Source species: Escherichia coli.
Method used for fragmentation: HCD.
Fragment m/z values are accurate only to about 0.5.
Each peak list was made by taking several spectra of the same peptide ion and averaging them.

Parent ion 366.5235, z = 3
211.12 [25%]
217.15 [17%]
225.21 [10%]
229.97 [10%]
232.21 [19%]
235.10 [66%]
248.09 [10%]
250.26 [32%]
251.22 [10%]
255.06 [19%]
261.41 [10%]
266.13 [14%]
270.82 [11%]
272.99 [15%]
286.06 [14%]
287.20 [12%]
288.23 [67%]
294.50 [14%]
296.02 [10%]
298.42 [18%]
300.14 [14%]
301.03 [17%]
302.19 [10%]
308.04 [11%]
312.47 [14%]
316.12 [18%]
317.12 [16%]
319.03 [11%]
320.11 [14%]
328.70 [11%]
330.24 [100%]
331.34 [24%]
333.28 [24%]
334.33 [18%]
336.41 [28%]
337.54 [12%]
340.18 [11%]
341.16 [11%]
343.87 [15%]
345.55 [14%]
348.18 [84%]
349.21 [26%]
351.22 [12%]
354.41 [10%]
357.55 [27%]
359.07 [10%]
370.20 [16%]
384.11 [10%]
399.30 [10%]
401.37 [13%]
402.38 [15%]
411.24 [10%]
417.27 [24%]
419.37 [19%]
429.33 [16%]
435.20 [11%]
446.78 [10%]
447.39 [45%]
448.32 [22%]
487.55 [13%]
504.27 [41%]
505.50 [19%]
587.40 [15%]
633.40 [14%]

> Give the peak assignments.
y2 +WK at 333.28; y4 +GN at 504.27; b2 +HP at 235.10; b3 +L at 348.18; b3-H2O at 330.24; y3 or b4 at 447.39

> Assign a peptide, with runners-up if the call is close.
HPLVM(ox)GNWK
Match probability: 0.95

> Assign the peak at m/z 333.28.
m/z 333.28: y2, the last 2 residues (WK), charge 1+.